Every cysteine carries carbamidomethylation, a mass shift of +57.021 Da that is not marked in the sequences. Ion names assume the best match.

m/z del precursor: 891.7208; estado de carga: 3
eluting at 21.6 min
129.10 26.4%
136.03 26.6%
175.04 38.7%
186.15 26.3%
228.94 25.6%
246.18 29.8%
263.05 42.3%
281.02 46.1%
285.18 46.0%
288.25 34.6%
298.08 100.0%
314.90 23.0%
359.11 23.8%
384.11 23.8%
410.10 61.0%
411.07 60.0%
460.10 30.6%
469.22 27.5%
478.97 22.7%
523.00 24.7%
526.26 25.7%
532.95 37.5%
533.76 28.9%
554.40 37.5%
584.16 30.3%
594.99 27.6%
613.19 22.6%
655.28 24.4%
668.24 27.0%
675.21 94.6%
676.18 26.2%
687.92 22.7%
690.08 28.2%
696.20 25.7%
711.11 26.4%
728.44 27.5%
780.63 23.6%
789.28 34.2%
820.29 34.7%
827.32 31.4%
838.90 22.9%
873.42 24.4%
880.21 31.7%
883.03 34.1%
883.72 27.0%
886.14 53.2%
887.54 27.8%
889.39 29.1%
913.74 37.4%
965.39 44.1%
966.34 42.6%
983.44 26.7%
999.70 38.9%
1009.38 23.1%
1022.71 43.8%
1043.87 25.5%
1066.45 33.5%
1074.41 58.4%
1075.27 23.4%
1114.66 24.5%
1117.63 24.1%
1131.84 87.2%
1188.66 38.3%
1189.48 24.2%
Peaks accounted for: [(298.08, "b2"), (1131.84, "y19^2"), (1074.41, "y18^2"), (965.39, "b9-18"), (175.04, "y1"), (1188.66, "y20^2"), (554.40, "y4"), (820.29, "y6"), (288.25, "y2"), (789.28, "y12^2"), (983.44, "b9"), (136.03, "immonium Y"), (526.26, "b4"), (687.92, "b12^2 or y17^3"), (613.19, "b5")]
Best candidate: CHLDSEAGILDYMTSCHEQ[Deamidated]HLR (80%); else another sequence or form (20%)
Measured neutral mass: 2672.141 Da

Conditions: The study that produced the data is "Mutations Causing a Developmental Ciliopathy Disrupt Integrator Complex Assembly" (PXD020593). Species listed for the study: Drosophila melanogaster and Homo sapiens. Protein cleavage by trypsin. Mass spectrometer: Orbitrap Fusion. Fragments were measured at unit resolution, so match them within 0.5 m/z.